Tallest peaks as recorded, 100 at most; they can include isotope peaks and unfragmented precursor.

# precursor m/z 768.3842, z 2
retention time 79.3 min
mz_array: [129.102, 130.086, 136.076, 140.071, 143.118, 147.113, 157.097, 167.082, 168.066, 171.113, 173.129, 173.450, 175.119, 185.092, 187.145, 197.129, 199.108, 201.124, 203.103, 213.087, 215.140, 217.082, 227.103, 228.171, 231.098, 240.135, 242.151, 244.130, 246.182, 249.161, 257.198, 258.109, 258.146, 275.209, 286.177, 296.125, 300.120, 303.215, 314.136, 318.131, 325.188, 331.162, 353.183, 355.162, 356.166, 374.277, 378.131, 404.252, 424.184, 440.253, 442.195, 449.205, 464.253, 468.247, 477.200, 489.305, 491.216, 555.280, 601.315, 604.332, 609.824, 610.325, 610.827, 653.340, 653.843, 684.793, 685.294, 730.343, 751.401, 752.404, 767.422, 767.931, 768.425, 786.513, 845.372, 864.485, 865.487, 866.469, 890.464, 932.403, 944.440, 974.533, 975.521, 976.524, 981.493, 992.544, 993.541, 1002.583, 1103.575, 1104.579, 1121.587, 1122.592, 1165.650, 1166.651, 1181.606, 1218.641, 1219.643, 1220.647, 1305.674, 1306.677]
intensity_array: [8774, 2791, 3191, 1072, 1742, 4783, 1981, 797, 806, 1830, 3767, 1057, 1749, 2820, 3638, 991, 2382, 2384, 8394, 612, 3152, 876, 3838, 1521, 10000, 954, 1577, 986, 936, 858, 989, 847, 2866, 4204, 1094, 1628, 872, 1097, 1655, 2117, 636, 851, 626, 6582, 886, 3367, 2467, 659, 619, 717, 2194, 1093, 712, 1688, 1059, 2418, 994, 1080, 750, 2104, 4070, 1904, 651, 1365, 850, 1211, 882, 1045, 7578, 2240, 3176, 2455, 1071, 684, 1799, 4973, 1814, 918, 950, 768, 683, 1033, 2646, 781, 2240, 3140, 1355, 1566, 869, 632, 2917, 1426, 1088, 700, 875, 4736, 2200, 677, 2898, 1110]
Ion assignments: y1+ +K 147.11; y2+ +K 275.21; y3+ +V 374.28; y4+ +D 489.31; y5+ +D 604.33; y6+ +F 751.40; y7+ +I 864.49; y8+ +Q 992.54; y9+ +E 1121.59; y10+ +P 1218.64; y10++ 609.82; y11+ +S 1305.67; y11++ 653.34; b2+ +TE 231.10; b3+ +S 318.13; y1-H2O+ 129.10; y1-NH3+ 130.09; y2-H2O+ 257.20; y8-H2O+ 974.53; y8-NH3+ 975.52; y9-H2O+ 1103.58; y10-NH3++ 601.32; b2-H2O+ 213.09; b3-H2O+ 300.12; a2+ 203.10; internal SP-CO 157.10; internal SP-H2O 167.08; internal SP 185.09; internal PE-CO 199.11; internal ES 217.08; internal PE 227.10; internal VK 228.17; internal QI 242.15; internal EQ 258.11; internal ESP-H2O 296.13; internal ESP 314.14; internal PEQ 355.16; internal FDD 378.13; internal SPEQ 442.20; internal PEQI 468.25; internal FDDV 477.20; internal IFDD 491.22; internal PEQIFD 730.34; internal PEQ M+1 356.17; y10++ M+1 610.33; y10++ M+2 610.83; y11++ M+1 653.84; y6+ M+1 752.40; y7+ M+1 865.49; y8-NH3+ M+1 976.52; y8+ M+1 993.54; y9-H2O+ M+1 1104.58; y9+ M+1 1122.59; y10+ M+1 1219.64; y10+ M+2 1220.65; y11+ M+1 1306.68
Top candidate: TESPEQIFDDVKK [0.99]
Formula: C67H106N16O25
Monoisotopic mass: 1534.7515 Da
Error: +1.5 ppm
Bond coverage: 11 of 12
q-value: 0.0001
Precursor neutral mass: 1534.754 Da
Order not fixed by the main ion series: T1-E2

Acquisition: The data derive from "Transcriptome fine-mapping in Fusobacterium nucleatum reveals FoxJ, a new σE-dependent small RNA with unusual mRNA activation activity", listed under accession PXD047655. The sample was taken from Fusobacterium nucleatum subsp. nucleatum ATCC 23726. The sample was digested using trypsin. The fragmentation method was HCD, and the measurements were made on Orbitrap Fusion.